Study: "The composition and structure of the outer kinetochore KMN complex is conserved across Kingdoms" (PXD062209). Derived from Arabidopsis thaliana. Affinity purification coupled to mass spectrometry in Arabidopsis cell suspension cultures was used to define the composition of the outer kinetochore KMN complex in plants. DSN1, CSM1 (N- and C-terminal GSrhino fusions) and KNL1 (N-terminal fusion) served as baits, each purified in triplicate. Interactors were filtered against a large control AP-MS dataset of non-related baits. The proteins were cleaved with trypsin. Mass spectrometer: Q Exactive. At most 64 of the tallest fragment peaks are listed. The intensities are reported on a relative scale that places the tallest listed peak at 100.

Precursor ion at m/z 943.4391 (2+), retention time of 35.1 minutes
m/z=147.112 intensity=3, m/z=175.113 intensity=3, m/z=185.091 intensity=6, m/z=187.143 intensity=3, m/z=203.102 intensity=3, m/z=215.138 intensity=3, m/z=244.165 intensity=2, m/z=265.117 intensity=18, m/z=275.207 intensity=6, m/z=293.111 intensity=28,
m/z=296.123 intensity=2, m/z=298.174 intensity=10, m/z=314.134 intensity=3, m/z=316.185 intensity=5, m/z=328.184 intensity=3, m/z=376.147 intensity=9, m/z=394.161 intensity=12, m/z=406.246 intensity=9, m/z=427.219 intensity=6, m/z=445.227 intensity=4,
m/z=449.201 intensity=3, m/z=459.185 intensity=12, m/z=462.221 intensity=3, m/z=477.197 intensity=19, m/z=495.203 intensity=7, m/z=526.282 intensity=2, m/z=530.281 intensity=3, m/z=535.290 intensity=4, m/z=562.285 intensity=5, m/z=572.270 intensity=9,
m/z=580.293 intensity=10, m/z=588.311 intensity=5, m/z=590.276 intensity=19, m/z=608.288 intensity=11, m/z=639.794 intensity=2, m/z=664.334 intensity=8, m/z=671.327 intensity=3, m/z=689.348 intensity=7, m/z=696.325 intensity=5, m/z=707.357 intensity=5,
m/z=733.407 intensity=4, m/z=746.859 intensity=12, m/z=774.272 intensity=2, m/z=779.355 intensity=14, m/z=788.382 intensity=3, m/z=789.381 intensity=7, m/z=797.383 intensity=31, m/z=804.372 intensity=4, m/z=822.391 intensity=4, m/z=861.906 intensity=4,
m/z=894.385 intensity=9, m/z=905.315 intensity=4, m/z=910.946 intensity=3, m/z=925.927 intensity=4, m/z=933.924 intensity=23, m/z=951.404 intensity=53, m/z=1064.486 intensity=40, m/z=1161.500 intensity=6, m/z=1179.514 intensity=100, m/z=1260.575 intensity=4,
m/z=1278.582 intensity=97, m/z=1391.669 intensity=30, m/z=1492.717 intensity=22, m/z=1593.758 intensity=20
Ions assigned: 147.112 [y1 +K], 275.207 [y2 +K], 406.246 [y3 +M], 535.290 [y4 +E], 664.334 [y5 +E], 779.355 [y6 +D], 894.385 [y7 +D], 951.404 [y8 +G], 1064.486 [y9 +L], 1179.514 [y10 +D], 1278.582 [y11 +V], 639.794 [y11^2], 1391.669 [y12 +L], 1492.717 [y13 +T], 746.859 [y13^2], 1593.758 [y14 +T], 797.383 [y14^2], 861.906 [y15^2 +E], 293.111 [b2 +YE], 394.161 [b3 +T], 495.203 [b4 +T], 608.288 [b5 +L], 707.357 [b6 +V], 822.391 [b7 +D], 1161.500 [y10-H2O], 1260.575 [y11-H2O], 788.382 [y14-H2O^2], 376.147 [b3-H2O], 477.197 [b4-H2O], 590.276 [b5-H2O], 689.348 [b6-H2O], 804.372 [b7-H2O], 265.117 [a2], 580.293 [a5], 185.091 [int TT-H2O], 187.143 [int TL-CO], 203.102 [int TT], 215.138 [int TL], 298.174 [int TTL-H2O], 316.185 [int TTL], 328.184 [int LVD], 445.227 [int ETTL]
Peptide candidates:
1) YETTLVDLGDDEEMKK	near certain, 99%
Mods: none
Calculated mass: 1884.8663 Da
Precursor mass error: -1.4 ppm